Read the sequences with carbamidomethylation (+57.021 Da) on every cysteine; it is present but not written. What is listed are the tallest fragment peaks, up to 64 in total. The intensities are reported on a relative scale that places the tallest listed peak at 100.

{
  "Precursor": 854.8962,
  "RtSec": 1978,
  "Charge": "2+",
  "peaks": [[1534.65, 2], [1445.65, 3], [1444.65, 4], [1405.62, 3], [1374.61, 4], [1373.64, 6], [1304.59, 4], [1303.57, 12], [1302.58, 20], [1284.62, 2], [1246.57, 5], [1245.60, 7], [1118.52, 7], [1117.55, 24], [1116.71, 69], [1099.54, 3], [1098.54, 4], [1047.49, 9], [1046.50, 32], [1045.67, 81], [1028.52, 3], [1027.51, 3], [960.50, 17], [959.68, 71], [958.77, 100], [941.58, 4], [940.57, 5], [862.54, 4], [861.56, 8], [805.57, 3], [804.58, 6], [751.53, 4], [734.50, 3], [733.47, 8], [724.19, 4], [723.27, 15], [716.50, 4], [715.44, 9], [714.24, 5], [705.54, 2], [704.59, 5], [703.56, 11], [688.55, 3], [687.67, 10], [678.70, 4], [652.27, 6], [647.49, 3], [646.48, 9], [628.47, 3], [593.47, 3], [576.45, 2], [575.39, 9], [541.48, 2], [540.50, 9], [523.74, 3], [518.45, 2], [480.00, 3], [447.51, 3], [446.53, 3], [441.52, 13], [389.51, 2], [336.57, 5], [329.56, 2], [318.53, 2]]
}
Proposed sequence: TYAAGEASPGTYVHER - 0.99
Mods: none | Formula: C74H109N21O26 | Calculated monoisotopic mass: 1707.7853 Da | Precursor mass error: -4.3 ppm | Share of listed intensity explained: 83% | Bonds covered: 14 of 15 | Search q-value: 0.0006 | Protein match: Poly(3-hydroxyalkanoate) polymerase 1 (phaA, Q88D25) | Residues: 544-559 | Taxon: Pseudomonas putida | Observed mass: 1707.778 Da | Order not fixed by the main ion series: T1-Y2
Fragment matches:
441.52	y3
540.50	y4
703.56	y5
804.58	y6
861.56	y7
958.77	y8
480.00	y8^2
1045.67	y9
1116.71	y10
1245.60	y11
1302.58	y12
687.67	y13^2
723.27	y14^2
593.47	b6
751.53	b8
1405.62	b14
1534.65	b15
940.57	y8-H2O
1027.51	y9-H2O
1098.54	y10-H2O
1284.62	y12-H2O
389.51	b4-H2O
446.53	b5-H2O
575.39	b6-H2O
646.48	b7-H2O
733.47	b8-H2O
541.48	y4 13C
576.45	b6-H2O 13C
647.49	b7-H2O 13C
704.59	y5 13C
734.50	b8-H2O 13C
805.57	y6 13C
862.54	y7 13C
959.68	y8 13C
1028.52	y9-H2O 13C
1046.50	y9 13C
1099.54	y10-H2O 13C
1117.55	y10 13C
1246.57	y11 13C
1303.57	y12 13C

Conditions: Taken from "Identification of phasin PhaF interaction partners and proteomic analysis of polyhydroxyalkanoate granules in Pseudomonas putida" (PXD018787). Sample source (organism): Pseudomonas putida KT2440. The sample: strain: KT2440; material: PHA granules; medium: M63 nitrogen-limited minimal medium with 15 mM sodium octanoate; time: 24 hours; extract: sucrose gradient granule isolation. Cleavage enzyme: trypsin. How were the spectra acquired? On LTQ Orbitrap Velos, using CID. Fragment tolerance: 0.5 m/z.